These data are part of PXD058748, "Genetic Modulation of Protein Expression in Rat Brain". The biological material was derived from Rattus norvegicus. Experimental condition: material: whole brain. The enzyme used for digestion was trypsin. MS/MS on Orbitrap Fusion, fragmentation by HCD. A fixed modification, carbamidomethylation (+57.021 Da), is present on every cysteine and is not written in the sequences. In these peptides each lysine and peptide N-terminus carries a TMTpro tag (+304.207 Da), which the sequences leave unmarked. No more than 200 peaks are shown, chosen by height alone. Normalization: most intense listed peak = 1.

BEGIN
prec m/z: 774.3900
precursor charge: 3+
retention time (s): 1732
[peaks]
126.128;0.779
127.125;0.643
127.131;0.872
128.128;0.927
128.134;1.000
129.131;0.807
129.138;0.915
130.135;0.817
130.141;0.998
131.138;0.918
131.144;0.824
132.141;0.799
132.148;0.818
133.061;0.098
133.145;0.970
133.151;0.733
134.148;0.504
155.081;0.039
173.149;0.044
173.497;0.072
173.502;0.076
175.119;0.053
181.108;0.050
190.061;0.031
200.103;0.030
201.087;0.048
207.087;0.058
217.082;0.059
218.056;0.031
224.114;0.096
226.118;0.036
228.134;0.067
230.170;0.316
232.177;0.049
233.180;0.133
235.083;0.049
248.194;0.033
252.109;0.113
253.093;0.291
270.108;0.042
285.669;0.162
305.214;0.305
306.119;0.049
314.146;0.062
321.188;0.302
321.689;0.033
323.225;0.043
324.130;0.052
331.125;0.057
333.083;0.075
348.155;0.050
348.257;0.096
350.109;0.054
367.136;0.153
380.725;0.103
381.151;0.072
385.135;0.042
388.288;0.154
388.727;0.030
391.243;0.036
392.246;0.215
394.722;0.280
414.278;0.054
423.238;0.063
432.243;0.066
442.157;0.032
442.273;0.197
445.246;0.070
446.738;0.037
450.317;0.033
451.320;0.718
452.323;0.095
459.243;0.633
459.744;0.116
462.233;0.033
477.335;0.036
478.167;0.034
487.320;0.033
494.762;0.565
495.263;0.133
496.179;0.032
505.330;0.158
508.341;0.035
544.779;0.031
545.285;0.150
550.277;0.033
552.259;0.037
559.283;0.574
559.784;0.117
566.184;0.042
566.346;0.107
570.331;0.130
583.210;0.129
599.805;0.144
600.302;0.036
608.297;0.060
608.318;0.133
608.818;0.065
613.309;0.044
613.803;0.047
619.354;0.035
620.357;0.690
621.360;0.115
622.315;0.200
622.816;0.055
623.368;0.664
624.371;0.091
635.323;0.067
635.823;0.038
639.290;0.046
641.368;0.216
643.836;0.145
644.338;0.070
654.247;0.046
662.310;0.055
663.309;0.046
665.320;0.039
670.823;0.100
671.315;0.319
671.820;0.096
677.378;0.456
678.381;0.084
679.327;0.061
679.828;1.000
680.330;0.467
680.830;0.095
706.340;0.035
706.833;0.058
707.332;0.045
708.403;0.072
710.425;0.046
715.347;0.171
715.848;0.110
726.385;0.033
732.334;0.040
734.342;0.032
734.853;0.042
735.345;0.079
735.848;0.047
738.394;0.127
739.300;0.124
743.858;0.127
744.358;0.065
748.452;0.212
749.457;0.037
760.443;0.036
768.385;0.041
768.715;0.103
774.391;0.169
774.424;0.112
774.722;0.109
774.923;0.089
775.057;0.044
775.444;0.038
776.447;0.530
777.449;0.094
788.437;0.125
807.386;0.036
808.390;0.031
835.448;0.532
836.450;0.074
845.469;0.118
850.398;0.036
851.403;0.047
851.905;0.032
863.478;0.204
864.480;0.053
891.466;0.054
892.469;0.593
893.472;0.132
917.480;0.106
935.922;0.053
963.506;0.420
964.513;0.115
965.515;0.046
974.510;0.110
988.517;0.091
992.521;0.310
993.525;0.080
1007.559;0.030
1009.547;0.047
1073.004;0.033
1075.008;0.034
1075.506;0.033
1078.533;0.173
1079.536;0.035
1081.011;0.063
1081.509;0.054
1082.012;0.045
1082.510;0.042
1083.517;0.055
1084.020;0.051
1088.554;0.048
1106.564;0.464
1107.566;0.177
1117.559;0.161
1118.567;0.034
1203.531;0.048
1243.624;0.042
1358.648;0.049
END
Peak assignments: 451.32 y1, 566.35 y2, 623.37 y3, 738.39 y4, 835.45 y5, 892.47 y6, 446.74 y6^2, 963.51 y7, 1078.53 y8, 608.30 y9^2, 665.32 y10^2, 851.40 y14^2, 392.25 b1, 505.33 b2, 620.36 b3, 677.38 b4, 776.45 b5, 863.48 b6, 992.52 b7, 1106.56 b8, 1243.62 b9, 622.32 b9^2, 1358.65 b10, 679.83 b10^2, 715.35 b11^2, 743.86 b12^2, 935.92 b16^2, 487.32 b2-18, 845.47 b6-18, 974.51 b7-18, 1088.55 b8-18, 613.31 b9-18^2, 613.80 b9-17^2, 670.82 b10-18^2, 671.32 b10-17^2, 706.34 b11-18^2, 706.83 b11-17^2, 734.85 b12-18^2, 735.35 b12-17^2, 477.34 a2, 748.45 a5, 768.39 p-18^3, 768.72 p-17^3, 774.39 p^3, 155.08 internal-GP, 217.08 internal-SE, 224.11 internal-NH-28, 226.12 internal-AGP, 252.11 internal-NH, 253.09 internal-HD, 270.11 internal-GPD, 324.13 internal-HDA, 331.13 internal-SEN, 367.14 internal-NHD, 381.15 internal-ENH, 385.14 internal-PDGD, 496.18 internal-ENHD, 305.21 cleaved tag, 126.13 reporter, 127.13 reporter, 127.13 reporter, 128.13 reporter, 128.13 reporter, 129.13 reporter, 129.14 reporter, 130.14 reporter, 130.14 reporter, 131.14 reporter, 131.14 reporter, 132.14 reporter, 132.15 reporter, 133.15 reporter, 133.15 reporter, 134.15 reporter, 452.32 y1+i, 621.36 b3+i, 622.82 b9^2+i, 624.37 y3+i, 671.82 b10-17^2+i, 678.38 b4+i, 680.33 b10^2+i, 680.83 b10^2+2i, 707.33 b11-17^2+i, 715.85 b11^2+i, 735.85 b12-17^2+i, 744.36 b12^2+i, 749.46 a5+i, 774.72 p^3+i, 775.06 p^3+2i, 777.45 b5+i, 836.45 y5+i, 851.91 y14^2+i, 864.48 b6+i, 893.47 y6+i, 964.51 y7+i, 965.52 y7+2i, 993.53 b7+i, 1079.54 y8+i, 1107.57 b8+i
Suggested sequence: SLDGVSENHDAGPDGDK (99%)
Modifications: only the fixed ones
Mass error: +2.3 ppm
Share of listed intensity explained: 75%
Cleavages seen: 16 of 16
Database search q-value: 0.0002
Protein: Erythrocyte membrane protein band 4.1-like 1 (Epb41l1, D4ACZ4)
Organism: Rattus norvegicus
Order not fixed by the main ion series: none